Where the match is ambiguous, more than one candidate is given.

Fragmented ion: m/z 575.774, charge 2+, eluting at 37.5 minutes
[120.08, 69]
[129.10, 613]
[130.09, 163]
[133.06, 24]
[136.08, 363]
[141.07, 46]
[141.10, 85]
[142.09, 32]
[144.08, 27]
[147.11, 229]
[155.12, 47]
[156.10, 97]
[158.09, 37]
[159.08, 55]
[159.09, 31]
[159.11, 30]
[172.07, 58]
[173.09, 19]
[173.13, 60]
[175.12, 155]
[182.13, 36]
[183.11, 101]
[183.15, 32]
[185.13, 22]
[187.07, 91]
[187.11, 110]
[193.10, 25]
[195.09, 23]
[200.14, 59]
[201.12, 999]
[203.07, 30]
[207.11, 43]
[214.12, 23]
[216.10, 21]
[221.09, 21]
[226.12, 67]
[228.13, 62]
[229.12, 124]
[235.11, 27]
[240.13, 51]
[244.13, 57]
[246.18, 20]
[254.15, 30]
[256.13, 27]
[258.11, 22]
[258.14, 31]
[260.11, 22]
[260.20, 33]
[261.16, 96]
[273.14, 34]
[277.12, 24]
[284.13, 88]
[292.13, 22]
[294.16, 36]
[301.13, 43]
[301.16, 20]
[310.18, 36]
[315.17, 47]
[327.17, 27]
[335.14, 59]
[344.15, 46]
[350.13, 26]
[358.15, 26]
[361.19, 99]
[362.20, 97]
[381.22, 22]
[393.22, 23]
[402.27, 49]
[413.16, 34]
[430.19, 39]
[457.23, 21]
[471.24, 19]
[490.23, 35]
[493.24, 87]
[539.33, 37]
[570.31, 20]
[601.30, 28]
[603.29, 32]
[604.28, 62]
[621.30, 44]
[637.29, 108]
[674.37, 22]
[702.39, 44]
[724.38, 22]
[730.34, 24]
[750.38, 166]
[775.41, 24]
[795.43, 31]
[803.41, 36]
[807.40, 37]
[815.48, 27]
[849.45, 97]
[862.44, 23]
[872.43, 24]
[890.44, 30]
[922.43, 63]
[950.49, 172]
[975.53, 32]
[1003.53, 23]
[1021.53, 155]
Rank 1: DIDSVQMTNK
Estimated confidence: 0.99
Alternative assignments: none found
Modifications: none | Elemental formula: C46H79N13O19S | Monoisotopic mass: 1149.5336 Da | Share of listed intensity explained: 41% | Backbone bonds with an ion: 7 of 9 | Protein match: BNR domain protein (TDE_2709, Q73J67) | Protein positions: 25-34 | Organism: Treponema denticola | Measured neutral mass: 1149.533 Da | Order not shown by the fragments: D1-I2, S4-V5
Fragment annotation: 129.10 y1-18; 130.09 y1-17; 147.11 y1; 201.12 a2; 229.12 b2; 244.13 y2-17; 261.16 y2; 315.17 internal SVQ; 344.15 b3; 362.20 y3; 413.16 b4-18; 430.19 internal DSVQ; 493.24 y4; 603.29 y5-18; 604.28 y5-17; 621.30 y5; 807.40 y7; 922.43 y8
Further peaks fit a co-eluting peptide: KATVLFEGER/2 at m/z 575.32, with 175.12 y1; 200.14 b2; 361.19 y3; 490.23 y4; 637.29 y5; 750.38 y6; 849.45 y7; 950.49 y8; 1021.53 y9

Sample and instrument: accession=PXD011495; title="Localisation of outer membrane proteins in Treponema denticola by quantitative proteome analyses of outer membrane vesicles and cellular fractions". The sample was taken from Treponema denticola ATCC 35405. Sample details: strain: ATCC 35405. Proteolytic enzyme: trypsin. The measurements were made on Q Exactive.